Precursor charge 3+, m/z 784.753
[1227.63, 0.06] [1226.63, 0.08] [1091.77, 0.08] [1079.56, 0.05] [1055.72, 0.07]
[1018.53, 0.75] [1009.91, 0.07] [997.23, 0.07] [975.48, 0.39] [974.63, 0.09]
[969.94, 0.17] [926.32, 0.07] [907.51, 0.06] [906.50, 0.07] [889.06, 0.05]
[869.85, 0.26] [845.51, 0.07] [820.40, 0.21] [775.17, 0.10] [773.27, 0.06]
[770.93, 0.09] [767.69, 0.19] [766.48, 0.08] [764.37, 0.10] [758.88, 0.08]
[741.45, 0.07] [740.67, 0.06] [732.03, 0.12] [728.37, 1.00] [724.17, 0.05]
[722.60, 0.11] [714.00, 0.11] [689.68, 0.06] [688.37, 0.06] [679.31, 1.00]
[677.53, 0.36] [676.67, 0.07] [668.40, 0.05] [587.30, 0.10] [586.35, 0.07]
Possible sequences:
1. AVFPSIVGRPR[Deamidated]HQGVMVGMGQK	very low, 15%
2. AVFPSIVGRPRHQ[Deamidated]GVMVGMGQK	very low, 10%
3. AVFPSIVGR[Deamidated]PRHQGVMVGMGQK	very low, 10%
The fragments leave the site open.
Observed mass: 2351.237 Da
Explained peaks under the best match:
[1227.63, 0.06][?] [1226.63, 0.08][?] [1091.77, 0.08][y(20)²⁺] [1079.56, 0.05][?] [1055.72, 0.07][?]
[1018.53, 0.75][y(19)²⁺] [1009.91, 0.07][?] [997.23, 0.07][?] [975.48, 0.39][?] [974.63, 0.09][?]
[969.94, 0.17][y(18)²⁺] [926.32, 0.07][y(17)²⁺] [907.51, 0.06][?] [906.50, 0.07][y(9)] [889.06, 0.05][?]
[869.85, 0.26][y(16)²⁺] [845.51, 0.07][?] [820.40, 0.21][y(15)²⁺] [775.17, 0.10][?] [773.27, 0.06][?]
[770.93, 0.09][?] [767.69, 0.19][?] [766.48, 0.08][?] [764.37, 0.10][?] [758.88, 0.08][?]
[741.45, 0.07][?] [740.67, 0.06][?] [732.03, 0.12][?] [728.37, 1.00][y(20)³⁺] [724.17, 0.05][b(13)²⁺]
[722.60, 0.11][?] [714.00, 0.11][?] [689.68, 0.06][?] [688.37, 0.06][?] [679.31, 1.00][y(19)³⁺]
[677.53, 0.36][?] [676.67, 0.07][?] [668.40, 0.05][?] [587.30, 0.10][a(6)] [586.35, 0.07][y(11)²⁺]

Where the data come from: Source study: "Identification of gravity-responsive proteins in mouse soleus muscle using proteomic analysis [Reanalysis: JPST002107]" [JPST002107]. Taxon: Mus musculus. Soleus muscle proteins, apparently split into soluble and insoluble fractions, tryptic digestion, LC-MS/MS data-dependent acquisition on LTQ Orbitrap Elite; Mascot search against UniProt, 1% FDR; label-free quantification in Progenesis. The sample: strain: C57BL/6J; material: soleus muscle; treatment: hypergravity. Digest: trypsin. Which instrument? LTQ Orbitrap Elite. Expect fragment mass errors of up to 0.5 m/z.